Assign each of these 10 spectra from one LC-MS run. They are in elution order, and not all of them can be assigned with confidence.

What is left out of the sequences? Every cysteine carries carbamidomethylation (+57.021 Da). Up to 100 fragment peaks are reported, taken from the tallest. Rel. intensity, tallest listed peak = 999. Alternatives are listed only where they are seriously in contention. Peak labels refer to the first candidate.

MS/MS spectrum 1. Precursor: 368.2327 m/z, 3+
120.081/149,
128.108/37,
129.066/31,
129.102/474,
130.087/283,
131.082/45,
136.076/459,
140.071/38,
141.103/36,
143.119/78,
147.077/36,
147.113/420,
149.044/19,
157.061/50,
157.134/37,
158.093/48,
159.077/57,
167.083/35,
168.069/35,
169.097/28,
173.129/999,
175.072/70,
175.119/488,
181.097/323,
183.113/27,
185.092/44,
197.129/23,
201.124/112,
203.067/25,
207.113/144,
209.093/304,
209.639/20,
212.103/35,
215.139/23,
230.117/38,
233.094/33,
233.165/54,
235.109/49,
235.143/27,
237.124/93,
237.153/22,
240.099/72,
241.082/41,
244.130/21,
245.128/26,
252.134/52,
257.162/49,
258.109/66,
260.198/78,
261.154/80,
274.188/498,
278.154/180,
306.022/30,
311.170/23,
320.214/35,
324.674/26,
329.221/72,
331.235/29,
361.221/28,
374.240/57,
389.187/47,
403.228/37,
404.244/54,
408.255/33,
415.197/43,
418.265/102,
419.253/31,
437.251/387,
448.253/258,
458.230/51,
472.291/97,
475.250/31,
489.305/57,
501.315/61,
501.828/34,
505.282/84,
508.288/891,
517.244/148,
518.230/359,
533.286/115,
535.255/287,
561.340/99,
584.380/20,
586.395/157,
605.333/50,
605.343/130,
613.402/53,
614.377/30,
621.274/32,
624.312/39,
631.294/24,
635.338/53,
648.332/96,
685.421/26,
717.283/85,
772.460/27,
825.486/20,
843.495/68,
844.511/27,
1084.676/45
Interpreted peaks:
| m/z | ion |
|---|---|
| 129.102 | y1-H2O |
| 147.113 | y1 |
| 130.087 | y1-NH3 |
| 201.124 | y4-NH3²⁺ |
| 418.265 | y4 |
| 260.198 | y2 |
| 843.495 | b8 |
| 501.315 | y9²⁺ |
| 489.305 | y5 |
| 331.235 | y3 |
| 772.460 | b7 |
| 685.421 | b6 |
| 209.639 | y4²⁺ |
| 825.486 | b8-H2O |
| 584.380 | y6-H2O |
Best candidate: TK(me)KELASALK
Estimated probability: 0.15
Not ruled out: TKK(me)ELASALK - 0.15; TKKE(me)LASALK - 0.05
These differ only in where the modification sits.

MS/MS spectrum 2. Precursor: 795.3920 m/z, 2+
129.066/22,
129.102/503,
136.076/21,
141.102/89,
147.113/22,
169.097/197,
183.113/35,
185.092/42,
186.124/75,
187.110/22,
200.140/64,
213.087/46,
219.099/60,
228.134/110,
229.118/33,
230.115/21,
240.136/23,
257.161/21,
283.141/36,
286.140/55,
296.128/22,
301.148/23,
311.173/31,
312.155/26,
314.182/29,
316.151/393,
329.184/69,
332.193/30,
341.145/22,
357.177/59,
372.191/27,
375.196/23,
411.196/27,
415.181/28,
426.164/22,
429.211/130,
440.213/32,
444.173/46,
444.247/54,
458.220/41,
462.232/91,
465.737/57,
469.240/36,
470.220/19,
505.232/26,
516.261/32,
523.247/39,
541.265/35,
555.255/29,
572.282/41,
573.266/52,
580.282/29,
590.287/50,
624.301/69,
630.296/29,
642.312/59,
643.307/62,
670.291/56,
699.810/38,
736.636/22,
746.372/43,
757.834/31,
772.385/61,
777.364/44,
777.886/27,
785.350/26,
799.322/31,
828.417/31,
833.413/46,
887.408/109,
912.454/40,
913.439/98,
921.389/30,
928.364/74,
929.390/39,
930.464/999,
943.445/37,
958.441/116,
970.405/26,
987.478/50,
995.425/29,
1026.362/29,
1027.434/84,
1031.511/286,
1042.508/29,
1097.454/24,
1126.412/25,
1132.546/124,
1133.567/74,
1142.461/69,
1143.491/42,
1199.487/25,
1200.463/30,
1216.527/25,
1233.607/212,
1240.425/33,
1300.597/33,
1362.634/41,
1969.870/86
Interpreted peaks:
| m/z | ion |
|---|---|
| 930.464 | y8 |
| 129.102 | y1-H2O |
| 1031.511 | y9 |
| 1233.607 | y11 |
| 1132.546 | y10 |
| 228.134 | b3 |
| 913.439 | y8-NH3 |
| 462.232 | y4 |
| 329.184 | a4 |
| 200.140 | a3 |
| 642.312 | b7-H2O |
| 357.177 | b4 |
| 465.737 | y8²⁺ |
| 286.140 | internal GVE |
| 573.266 | y5-NH3 |
| 590.287 | y5 |
| 833.413 | y7 |
| 746.372 | y6 |
| 1362.634 | y12 |
| 458.220 | b5 |
| 572.282 | y5-H2O |
| 912.454 | y8-H2O |
| 469.240 | internal PSK(fo)Q |
| 541.265 | b6-H2O |
| 440.213 | b5-H2O |
| 516.261 | y9²⁺ |
| 375.196 | y3 |
| 147.113 | y1 |
| 129.066 | b2 |
Best candidate: AGVETTTPSK(fo)QSNNK
Estimated probability: 0.90
Intensity explained: 49%

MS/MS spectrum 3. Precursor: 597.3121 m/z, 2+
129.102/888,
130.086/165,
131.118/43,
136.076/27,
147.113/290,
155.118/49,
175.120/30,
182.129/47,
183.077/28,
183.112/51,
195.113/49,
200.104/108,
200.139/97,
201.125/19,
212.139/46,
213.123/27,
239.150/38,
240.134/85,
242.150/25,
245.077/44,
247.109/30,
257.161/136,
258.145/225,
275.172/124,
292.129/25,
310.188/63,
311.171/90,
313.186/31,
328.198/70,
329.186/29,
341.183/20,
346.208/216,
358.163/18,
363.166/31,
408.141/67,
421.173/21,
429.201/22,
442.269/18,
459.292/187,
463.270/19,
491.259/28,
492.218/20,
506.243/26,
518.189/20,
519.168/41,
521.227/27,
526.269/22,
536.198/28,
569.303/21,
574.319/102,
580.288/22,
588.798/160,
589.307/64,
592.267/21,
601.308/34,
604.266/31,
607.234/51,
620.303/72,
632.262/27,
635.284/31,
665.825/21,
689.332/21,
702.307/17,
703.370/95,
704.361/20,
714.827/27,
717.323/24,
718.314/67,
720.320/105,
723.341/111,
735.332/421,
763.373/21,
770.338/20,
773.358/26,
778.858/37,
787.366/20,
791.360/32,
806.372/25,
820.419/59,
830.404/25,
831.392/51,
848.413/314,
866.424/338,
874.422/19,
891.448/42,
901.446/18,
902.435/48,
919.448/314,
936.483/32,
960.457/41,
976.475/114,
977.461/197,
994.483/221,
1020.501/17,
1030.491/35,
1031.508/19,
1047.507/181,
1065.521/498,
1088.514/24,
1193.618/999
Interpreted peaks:
| m/z | ion |
|---|---|
| 1193.618 | parent |
| 129.102 | y1-H2O |
| 1065.521 | y9 |
| 735.332 | b6 |
| 866.424 | y7 |
| 848.413 | b7 |
| 919.448 | b8 |
| 147.113 | y1 |
| 258.145 | y2-NH3 |
| 994.483 | y8 |
| 346.208 | y3 |
| 977.461 | y8-NH3 |
| 459.292 | y4 |
| 1047.507 | b9 |
| 130.086 | y1-NH3 |
| 588.798 | parent-NH3²⁺ |
| 257.161 | y2-H2O |
| 275.172 | y2 |
| 976.475 | y8-H2O |
| 200.104 | internal AQ |
| 574.319 | y5 |
| 200.139 | b2 |
| 311.171 | b3-NH3 |
| 620.303 | b5 |
| 328.198 | b3 |
| 408.141 | internal YED |
| 310.188 | b3-H2O |
| 820.419 | a7 |
| 183.112 | b2-NH3 |
| 831.392 | b7-NH3 |
| 182.129 | b2-H2O |
| 245.077 | internal ED |
| 1030.491 | b9-NH3 |
| 313.186 | internal IAQ |
| 363.166 | internal AQY |
| 329.186 | y3-NH3 |
| 491.259 | b4 |
| 536.198 | internal QYED |
| 136.076 | imm(Y) |
| 521.227 | internal YEDI |
| 830.404 | b7-H2O |
| 292.129 | internal QY |
| 717.323 | b6-H2O |
| 429.201 | internal EDIA |
| 421.173 | internal QYE |
| 358.163 | internal EDI |
| 901.446 | b8-H2O |
| 442.269 | y4-NH3 |
Best candidate: KAQYEDIAQK
Estimated probability: 0.99
Intensity explained: 80%

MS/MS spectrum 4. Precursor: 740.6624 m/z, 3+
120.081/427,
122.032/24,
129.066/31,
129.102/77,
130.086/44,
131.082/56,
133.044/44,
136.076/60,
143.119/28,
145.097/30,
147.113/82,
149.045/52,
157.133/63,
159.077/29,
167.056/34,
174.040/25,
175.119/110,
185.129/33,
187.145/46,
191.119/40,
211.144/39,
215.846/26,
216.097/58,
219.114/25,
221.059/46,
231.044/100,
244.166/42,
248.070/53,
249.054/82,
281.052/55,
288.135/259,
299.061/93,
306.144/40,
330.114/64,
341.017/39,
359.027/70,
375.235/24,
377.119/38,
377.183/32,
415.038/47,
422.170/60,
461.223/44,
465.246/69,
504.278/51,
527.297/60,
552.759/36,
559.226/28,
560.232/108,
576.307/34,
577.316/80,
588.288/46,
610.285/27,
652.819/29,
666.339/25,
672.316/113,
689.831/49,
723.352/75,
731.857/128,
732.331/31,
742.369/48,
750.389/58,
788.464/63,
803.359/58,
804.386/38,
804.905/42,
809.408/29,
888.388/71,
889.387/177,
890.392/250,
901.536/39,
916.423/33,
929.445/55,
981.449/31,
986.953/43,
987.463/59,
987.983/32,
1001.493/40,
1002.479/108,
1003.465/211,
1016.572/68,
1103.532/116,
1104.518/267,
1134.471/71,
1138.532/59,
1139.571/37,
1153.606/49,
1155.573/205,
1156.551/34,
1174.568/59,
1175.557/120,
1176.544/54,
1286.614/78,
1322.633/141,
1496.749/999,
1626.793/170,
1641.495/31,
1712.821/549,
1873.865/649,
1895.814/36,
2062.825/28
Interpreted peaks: no ion series assigned
Best candidate: none found

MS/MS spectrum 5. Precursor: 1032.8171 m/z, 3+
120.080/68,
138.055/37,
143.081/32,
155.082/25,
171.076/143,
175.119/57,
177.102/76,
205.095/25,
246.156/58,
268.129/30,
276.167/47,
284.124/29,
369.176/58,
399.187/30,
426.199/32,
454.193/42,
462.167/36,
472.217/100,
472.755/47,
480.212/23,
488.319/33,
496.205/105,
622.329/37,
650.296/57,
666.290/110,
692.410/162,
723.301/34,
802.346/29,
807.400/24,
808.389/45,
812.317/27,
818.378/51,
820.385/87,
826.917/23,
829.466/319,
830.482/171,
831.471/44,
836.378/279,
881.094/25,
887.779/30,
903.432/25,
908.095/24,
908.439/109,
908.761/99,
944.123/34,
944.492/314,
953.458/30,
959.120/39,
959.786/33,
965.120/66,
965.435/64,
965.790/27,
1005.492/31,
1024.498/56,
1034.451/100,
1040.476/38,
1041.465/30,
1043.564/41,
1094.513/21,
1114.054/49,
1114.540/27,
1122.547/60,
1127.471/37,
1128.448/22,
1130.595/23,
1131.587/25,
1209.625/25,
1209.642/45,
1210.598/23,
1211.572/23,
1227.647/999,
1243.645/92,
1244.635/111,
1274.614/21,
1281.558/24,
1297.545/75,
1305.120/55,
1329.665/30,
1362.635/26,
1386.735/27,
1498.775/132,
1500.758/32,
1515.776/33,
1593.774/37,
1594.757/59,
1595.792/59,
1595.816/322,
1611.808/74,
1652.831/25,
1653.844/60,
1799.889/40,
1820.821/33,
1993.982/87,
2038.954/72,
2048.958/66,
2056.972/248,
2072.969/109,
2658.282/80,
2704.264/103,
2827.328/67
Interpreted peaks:
| m/z | ion |
|---|---|
| 1227.647 | y11 |
| 1595.816 | y15 |
| 829.466 | y7 |
| 944.492 | y8 |
| 2056.972 | y20 |
| 692.410 | y6 |
| 171.076 | internal P(ox)G |
| 1498.775 | y14 |
| 496.205 | internal P(ox)P(ox)GPD |
| 2704.264 | y27-H2O |
| 2658.282 | y27-CH4SO |
| 177.102 | a2 |
| 2038.954 | y20-H2O |
| 120.080 | imm(F) |
| 369.176 | internal PP(ox)GT |
| 175.119 | y1 |
| 1305.120 | y26²⁺ |
| 1114.054 | y22²⁺ |
| 472.755 | y8²⁺ |
| 276.167 | y2 |
| 1209.642 | y11-H2O |
| 454.193 | internal P(ox)GP(ox)P(ox)G |
| 1043.564 | y9 |
| 1799.889 | y17 |
| 1040.476 | b11 |
| 462.167 | internal P(ox)GSM(ox)G |
| 488.319 | y4 |
| 143.081 | internal P(ox)G-CO |
| 399.187 | internal DGLP(ox) |
| 268.129 | internal P(ox)GP |
| 284.124 | internal P(ox)GP(ox) |
| 1652.831 | y16 |
| 155.082 | internal GP |
| 205.095 | b2 |
| 826.917 | y16²⁺ |
| 1130.595 | y10 |
| 1211.572 | y24-NH3²⁺ |
Best candidate: GFP(ox)GP(ox)P(ox)GPDGLP(ox)GSM(ox)GPP(ox)GTPSVDHGFLVTR
Estimated probability: 0.70

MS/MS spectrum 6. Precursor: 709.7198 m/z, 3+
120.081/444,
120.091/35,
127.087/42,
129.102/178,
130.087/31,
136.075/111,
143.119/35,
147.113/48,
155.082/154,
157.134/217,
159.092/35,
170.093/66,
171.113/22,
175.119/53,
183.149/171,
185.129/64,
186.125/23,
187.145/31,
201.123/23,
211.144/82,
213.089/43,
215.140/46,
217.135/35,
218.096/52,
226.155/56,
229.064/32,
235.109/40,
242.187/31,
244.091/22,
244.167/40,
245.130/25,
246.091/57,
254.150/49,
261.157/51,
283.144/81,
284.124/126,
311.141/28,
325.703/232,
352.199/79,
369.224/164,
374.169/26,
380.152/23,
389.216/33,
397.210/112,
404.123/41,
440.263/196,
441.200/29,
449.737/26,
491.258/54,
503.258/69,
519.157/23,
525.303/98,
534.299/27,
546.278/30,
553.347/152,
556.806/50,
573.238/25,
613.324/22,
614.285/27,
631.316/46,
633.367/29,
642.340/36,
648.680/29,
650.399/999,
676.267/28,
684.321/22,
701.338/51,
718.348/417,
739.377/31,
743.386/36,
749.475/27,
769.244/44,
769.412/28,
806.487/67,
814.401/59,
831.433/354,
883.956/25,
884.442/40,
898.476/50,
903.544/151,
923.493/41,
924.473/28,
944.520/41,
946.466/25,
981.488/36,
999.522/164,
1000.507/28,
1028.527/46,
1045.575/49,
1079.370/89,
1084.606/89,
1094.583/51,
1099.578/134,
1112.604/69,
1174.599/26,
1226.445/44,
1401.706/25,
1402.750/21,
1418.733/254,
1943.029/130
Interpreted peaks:
| m/z | ion |
|---|---|
| 120.081 | imm(F) |
| 718.348 | y7 |
| 831.433 | y8 |
| 1418.733 | y13 |
| 157.134 | a2 |
| 129.102 | y1-H2O |
| 1943.029 | y18 |
| 284.124 | internal PGQ(deam) |
| 397.210 | internal LPGQ(deam) |
| 525.303 | internal PGQ(deam)LK |
| 503.258 | y5 |
| 806.487 | b8 |
| 185.129 | b2 |
| 814.401 | y8-NH3 |
| 261.157 | y3 |
| 1045.575 | y10 |
| 147.113 | y1 |
| 631.316 | y6 |
| 923.493 | y17²⁺ |
| 944.520 | y9 |
| 389.216 | y4 |
| 130.087 | y1-NH3 |
| 614.285 | y6-NH3 |
| 1174.599 | y11 |
| 1401.706 | y13-NH3 |
| 186.125 | y2-H2O |
Best candidate: ALPGQ(deam)LKPFETLLSQNQGGK
Estimated probability: 0.95
Intensity explained: 37%

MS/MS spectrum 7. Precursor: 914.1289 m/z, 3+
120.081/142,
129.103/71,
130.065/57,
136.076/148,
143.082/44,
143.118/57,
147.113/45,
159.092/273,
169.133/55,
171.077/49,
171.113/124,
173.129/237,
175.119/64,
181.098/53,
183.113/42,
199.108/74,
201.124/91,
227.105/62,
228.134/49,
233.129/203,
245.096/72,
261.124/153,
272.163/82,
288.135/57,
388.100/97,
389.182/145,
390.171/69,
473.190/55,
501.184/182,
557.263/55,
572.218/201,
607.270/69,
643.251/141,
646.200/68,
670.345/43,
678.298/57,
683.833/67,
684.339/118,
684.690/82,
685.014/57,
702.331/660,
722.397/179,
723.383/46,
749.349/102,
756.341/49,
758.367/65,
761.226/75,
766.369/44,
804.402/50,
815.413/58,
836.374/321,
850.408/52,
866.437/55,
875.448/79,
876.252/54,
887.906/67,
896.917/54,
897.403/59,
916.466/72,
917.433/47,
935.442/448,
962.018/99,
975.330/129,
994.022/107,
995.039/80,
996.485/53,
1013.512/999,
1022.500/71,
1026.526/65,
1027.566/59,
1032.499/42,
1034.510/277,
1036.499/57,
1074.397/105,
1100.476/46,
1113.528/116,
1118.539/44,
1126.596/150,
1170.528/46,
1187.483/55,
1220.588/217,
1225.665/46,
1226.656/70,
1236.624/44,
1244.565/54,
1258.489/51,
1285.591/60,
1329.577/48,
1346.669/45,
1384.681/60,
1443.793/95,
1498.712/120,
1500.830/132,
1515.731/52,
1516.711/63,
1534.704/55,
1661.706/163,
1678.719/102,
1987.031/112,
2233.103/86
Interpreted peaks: no ion series assigned
Best candidate: unknown

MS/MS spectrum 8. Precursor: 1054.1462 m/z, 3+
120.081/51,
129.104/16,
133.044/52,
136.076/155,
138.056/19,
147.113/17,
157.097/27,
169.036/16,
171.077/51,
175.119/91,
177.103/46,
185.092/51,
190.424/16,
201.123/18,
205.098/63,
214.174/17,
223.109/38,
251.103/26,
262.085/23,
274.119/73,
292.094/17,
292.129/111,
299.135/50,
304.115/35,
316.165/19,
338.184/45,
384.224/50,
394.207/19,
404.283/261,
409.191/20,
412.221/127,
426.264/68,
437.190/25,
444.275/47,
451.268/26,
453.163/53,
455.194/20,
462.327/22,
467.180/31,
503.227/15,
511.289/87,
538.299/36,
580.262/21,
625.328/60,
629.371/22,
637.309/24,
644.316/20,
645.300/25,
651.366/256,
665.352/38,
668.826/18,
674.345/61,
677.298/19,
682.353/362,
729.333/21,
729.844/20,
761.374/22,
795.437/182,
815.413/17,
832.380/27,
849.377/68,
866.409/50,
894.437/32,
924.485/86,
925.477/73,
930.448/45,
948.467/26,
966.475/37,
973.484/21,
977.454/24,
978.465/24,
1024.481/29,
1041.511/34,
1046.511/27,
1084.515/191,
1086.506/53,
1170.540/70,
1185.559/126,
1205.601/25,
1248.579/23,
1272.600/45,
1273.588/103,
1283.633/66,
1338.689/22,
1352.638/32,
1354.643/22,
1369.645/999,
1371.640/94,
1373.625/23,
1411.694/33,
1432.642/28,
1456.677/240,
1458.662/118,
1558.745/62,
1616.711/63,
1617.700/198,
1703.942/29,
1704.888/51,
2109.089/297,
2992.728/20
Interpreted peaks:
| m/z | ion |
|---|---|
| 1369.645 | y12 |
| 682.353 | y6 |
| 1456.677 | y13 |
| 1084.515 | y9 |
| 795.437 | y7 |
| 136.076 | imm(Y) |
| 412.221 | internal PSNL |
| 1185.559 | y10 |
| 292.129 | b3 |
| 175.119 | y1 |
| 511.289 | internal PSNLV |
| 924.485 | y8 |
| 274.119 | b3-H2O |
| 849.377 | b8-NH3 |
| 1616.711 | y14 |
| 205.098 | b2 |
| 625.328 | y5 |
| 133.044 | imm(C(cam)) |
| 120.081 | imm(F) |
| 185.092 | internal PS |
| 866.409 | b8 |
| 299.135 | internal PSN |
| 177.103 | a2 |
| 1272.600 | y11 |
| 338.184 | y2 |
| 223.109 | internal SY-CO |
| 538.299 | y4 |
| 304.115 | internal STD |
| 467.180 | internal YSTD |
| 157.097 | internal PS-CO |
| 451.268 | y3 |
| 251.103 | internal SY |
| 262.085 | internal TC |
| 455.194 | b4 |
| 201.123 | internal SL |
Best candidate: GFSYPSNLVYSTDLCSPSTCQ(deam)LGSSLYR
Estimated probability: 0.99
Intensity explained: 55%

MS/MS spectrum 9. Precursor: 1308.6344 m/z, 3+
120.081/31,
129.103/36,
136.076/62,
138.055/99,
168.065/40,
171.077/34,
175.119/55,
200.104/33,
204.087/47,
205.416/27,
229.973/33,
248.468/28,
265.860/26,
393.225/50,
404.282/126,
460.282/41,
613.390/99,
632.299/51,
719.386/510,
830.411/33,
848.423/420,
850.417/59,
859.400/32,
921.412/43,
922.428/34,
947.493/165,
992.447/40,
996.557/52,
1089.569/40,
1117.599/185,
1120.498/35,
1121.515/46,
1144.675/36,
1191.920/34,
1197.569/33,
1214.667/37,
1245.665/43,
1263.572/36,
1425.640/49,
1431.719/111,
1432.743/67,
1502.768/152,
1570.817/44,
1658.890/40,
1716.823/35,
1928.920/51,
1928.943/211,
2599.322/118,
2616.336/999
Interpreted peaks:
| m/z | ion |
|---|---|
| 719.386 | y6 |
| 848.423 | y7 |
| 1928.943 | y18 |
| 1117.599 | y10 |
| 947.493 | y8 |
| 1502.768 | y14 |
| 1431.719 | y13 |
| 136.076 | imm(Y) |
| 850.417 | y16-H2O²⁺ |
| 175.119 | y1 |
| 393.225 | y3 |
| 1425.640 | b14 |
| 1245.665 | y11 |
| 921.412 | b9 |
| 992.447 | b10 |
| 1120.498 | b11 |
| 830.411 | y7-H2O |
| 200.104 | internal AQ |
| 120.081 | imm(F) |
Best candidate: ALCGFTEAAAQAAYLVGVSDPNSQAGQ(deam)QGLVEPTQFAR
Estimated probability: 0.85
Intensity explained: 49%

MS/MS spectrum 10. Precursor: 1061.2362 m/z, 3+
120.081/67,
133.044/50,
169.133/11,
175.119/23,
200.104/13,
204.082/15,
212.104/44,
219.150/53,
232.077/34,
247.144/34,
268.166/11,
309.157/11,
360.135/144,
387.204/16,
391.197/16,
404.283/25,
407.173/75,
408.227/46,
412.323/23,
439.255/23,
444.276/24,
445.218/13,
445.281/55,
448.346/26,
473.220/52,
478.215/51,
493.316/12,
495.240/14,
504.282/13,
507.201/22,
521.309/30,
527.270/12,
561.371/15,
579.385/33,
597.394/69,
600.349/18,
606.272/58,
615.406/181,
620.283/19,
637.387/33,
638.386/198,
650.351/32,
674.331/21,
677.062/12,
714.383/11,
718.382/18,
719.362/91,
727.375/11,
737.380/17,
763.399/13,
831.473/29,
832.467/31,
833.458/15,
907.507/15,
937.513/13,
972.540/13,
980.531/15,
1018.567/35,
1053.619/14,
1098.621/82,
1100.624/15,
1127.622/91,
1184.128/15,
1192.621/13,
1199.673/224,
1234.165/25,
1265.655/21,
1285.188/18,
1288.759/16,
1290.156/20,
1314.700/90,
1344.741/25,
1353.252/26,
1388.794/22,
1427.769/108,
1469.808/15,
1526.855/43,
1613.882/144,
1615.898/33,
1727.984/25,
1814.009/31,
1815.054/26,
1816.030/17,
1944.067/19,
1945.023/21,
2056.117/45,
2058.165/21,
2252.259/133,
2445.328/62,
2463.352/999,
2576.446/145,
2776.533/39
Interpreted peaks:
| m/z | ion |
|---|---|
| 2463.352 | y23 |
| 1199.673 | y11 |
| 2576.446 | y24 |
| 1613.882 | y15 |
| 360.135 | internal CAQ |
| 2252.259 | y21 |
| 1427.769 | y13 |
| 719.362 | b6 |
| 1314.700 | y12 |
| 1098.621 | y10 |
| 407.173 | b3 |
| 120.081 | imm(F) |
| 2445.328 | y23-H2O |
| 606.272 | b5 |
| 445.281 | y3 |
| 219.150 | a2 |
| 473.220 | internal CAQL |
| 478.215 | b4 |
| 133.044 | imm(C(cam)) |
| 408.227 | internal PNPV |
| 2056.117 | y19 |
| 212.104 | internal PN |
| 1526.855 | y14 |
| 232.077 | internal CA |
| 247.144 | b2 |
| 650.351 | internal PNPVLE |
| 1814.009 | y17 |
| 521.309 | internal PNPVL |
| 831.473 | y7 |
| 175.119 | y1 |
| 439.255 | internal PVLE |
| 600.349 | y11²⁺ |
| 718.382 | y6 |
| 907.507 | y17²⁺ |
| 204.082 | internal CA-CO |
| 200.104 | internal AQ |
| 714.383 | y13²⁺ |
| 309.157 | internal PNP |
| 268.166 | internal PGI |
Best candidate: FVCAQLPNPVLESISVIDTPGILSGEK(me)QR
Estimated probability: 0.85
Intensity explained: 68%

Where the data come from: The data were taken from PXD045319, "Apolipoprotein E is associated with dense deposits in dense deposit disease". The sample was prepared from Homo sapiens. The sample: material: laser-microdissected glomeruli (FFPE kidney biopsy). Proteins were proteolysed with trypsin.